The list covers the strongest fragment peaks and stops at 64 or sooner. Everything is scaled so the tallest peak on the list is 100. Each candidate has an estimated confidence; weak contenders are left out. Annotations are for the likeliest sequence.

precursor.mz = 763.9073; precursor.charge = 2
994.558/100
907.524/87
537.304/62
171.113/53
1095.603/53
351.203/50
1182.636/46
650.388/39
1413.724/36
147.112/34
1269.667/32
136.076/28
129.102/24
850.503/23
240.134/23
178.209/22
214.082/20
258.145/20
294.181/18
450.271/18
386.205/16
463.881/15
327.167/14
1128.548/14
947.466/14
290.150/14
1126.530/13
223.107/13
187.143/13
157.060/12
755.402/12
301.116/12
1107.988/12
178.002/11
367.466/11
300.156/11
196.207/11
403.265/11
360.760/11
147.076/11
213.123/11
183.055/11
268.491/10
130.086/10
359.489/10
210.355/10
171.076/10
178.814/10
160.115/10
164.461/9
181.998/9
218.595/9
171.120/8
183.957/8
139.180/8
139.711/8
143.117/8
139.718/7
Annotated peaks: 147.112 (y_1) | 294.181 (y_2) | 351.203 (y_3) | 450.271 (y_4) | 537.304 (y_5) | 650.388 (y_6) | 850.503 (y_8) | 907.524 (y_9) | 994.558 (y_10) | 1095.603 (y_11) | 1182.636 (y_12) | 1269.667 (y_13) | 1413.724 (y_15) | 171.113 (b_2) | 258.145 (b_3) | 129.102 (y_1-H2O) | 130.086 (y_1-NH3) | 240.134 (b_3-H2O) | 327.167 (b_4-H2O) | 143.117 (a_2)
What it could be:
1. IGSSSTSGSILSVGFK	0.99
Elemental formula: C66H111N17O24 | Theoretical neutral mass: 1525.7988 Da | Error: +0.8 ppm | Share of listed intensity explained: 62% | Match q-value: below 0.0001 | Protein match: Candidate beta-glycosidase glycoside hydrolase family 5 (Fjoh_1905, A5FIN0) | Species: Flavobacterium johnsoniae | Observed mass: 1525.800 Da | Stretches of unproven order: S9-I10

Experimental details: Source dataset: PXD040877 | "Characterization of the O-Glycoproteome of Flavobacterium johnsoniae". Species sampled: Flavobacterium johnsoniae UW101. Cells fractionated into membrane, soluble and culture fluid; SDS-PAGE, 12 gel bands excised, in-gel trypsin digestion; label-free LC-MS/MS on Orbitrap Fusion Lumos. Experimental condition: strain: UW101; extract: SDS-PAGE gel bands, trypsin digest. Digestion of the proteins employed trypsin. These spectra were measured on Orbitrap Fusion Lumos.